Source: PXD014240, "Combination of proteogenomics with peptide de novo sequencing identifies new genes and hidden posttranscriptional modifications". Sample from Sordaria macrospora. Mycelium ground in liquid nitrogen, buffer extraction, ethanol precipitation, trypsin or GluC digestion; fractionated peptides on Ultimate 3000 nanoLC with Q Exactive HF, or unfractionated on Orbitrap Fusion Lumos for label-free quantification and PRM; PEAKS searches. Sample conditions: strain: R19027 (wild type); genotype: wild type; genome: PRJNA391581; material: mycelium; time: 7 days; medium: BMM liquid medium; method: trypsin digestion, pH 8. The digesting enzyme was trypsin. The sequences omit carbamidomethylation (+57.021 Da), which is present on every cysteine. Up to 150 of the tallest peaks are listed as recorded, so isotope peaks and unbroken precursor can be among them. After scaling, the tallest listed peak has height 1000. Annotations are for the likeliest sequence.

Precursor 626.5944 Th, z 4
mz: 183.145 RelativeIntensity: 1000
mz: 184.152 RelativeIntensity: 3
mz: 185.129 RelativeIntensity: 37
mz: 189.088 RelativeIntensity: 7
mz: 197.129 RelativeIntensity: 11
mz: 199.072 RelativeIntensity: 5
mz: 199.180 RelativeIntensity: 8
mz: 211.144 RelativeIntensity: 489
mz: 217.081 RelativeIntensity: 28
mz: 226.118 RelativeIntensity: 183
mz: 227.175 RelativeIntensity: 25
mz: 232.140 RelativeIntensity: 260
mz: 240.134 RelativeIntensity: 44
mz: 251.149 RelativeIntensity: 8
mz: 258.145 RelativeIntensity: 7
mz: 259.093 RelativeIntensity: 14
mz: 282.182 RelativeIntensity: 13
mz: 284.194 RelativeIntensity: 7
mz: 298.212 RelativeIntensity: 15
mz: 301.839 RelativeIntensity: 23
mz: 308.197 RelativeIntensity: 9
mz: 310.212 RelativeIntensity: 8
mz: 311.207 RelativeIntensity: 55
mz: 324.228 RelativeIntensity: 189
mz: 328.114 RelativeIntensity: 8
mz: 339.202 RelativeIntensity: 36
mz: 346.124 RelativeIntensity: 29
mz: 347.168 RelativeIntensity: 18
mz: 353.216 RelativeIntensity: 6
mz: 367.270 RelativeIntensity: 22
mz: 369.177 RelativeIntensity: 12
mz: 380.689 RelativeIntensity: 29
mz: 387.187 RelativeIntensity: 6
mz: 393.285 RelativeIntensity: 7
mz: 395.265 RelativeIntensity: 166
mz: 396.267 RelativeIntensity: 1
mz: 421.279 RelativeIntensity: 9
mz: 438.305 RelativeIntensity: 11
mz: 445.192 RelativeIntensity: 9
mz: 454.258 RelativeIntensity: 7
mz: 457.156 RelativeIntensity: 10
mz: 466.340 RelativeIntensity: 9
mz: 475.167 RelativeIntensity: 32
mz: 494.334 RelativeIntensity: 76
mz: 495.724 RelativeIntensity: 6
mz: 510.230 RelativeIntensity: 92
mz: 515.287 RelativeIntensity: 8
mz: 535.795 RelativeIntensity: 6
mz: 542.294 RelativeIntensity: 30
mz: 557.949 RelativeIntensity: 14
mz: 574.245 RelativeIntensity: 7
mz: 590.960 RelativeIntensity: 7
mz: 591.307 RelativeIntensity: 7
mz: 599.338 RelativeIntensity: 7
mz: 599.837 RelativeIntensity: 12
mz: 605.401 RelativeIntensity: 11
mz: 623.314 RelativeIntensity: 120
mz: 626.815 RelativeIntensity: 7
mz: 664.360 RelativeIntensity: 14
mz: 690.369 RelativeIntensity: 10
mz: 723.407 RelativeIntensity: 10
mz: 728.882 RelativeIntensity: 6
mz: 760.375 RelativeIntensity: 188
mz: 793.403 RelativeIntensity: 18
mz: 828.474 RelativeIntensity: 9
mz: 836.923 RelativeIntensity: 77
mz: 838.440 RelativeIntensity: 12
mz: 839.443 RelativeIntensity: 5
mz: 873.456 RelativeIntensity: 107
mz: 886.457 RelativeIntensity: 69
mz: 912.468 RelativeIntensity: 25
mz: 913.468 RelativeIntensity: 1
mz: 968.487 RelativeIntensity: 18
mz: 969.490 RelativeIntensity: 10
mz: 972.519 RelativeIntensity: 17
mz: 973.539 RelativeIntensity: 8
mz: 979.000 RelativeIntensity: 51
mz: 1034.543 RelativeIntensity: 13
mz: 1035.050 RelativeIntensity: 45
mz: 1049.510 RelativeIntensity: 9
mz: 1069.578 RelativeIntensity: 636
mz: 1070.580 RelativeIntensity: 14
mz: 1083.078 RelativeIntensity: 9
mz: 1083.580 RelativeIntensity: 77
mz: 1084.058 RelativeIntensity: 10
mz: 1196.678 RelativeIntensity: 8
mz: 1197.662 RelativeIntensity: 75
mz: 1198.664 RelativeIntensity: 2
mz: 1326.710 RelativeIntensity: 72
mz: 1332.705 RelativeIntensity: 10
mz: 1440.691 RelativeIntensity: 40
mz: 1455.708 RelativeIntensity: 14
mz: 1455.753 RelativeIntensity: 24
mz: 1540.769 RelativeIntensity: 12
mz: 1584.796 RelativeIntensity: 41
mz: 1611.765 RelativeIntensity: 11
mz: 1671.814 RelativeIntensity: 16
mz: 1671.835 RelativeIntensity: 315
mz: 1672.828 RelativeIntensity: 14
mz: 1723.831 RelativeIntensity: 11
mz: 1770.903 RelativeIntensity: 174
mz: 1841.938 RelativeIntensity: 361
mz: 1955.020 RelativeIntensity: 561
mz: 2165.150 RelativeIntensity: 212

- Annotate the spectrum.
  * 185.129 = internal LA
* 189.088 = internal SE-28
* 197.129 = internal PV
* 199.072 = internal SE-18
* 199.180 = internal IL-28
* 211.144 = internal PL
* 217.081 = internal SE
* 226.118 = b3
* 227.175 = internal IL
* 232.140 = y2
* 240.134 = internal EK-18
* 251.149 = internal IH
* 258.145 = internal EK
* 259.093 = internal EE
* 282.182 = internal APL
* 284.194 = internal LAV
* 298.212 = internal ILA
* 308.197 = internal PLP
* 310.212 = internal PVI
* 311.207 = a4
* 324.228 = internal LPI
* 328.114 = internal SEE-18
* 339.202 = b4
* 346.124 = internal SEE
* 347.168 = y3
* 369.177 = internal EEK-18
* 380.689 = y6(2+)
* 387.187 = internal EEK
* 395.265 = internal PILA
* 396.267 = internal PILA isotope
* 421.279 = internal PLPI
* 438.305 = internal KPVI
* 445.192 = internal VSEE
* 475.167 = internal SEEE
* 494.334 = internal PILAV
* 510.230 = y4
* 557.949 = y14(3+)
* 599.338 = y10(2+)
* 605.401 = internal PLPILA
* 623.314 = y5
* 760.375 = y6
* 873.456 = y7
* 912.468 = y16-18(2+)
* 972.519 = y8
* 1034.543 = y18(2+)
* 1069.578 = y9
* 1070.580 = y9 isotope
* 1083.078 = y19(2+)
* 1197.662 = y10
* 1198.664 = y10 isotope
* 1326.710 = y11
* 1455.753 = y12
* 1584.796 = y13
* 1671.835 = y14
* 1672.828 = y14 isotope
* 1770.903 = y15
* 1841.938 = y16
* 1955.020 = y17
* 2165.150 = y19

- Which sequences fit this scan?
  GAPLPILAVSEEEKPVIHLYDGR
Match probability: 99%
Competing matches: none

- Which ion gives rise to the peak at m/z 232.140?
  Assignment for m/z 232.140: y2, i.e. the last 2 residues (GR), charge 1+.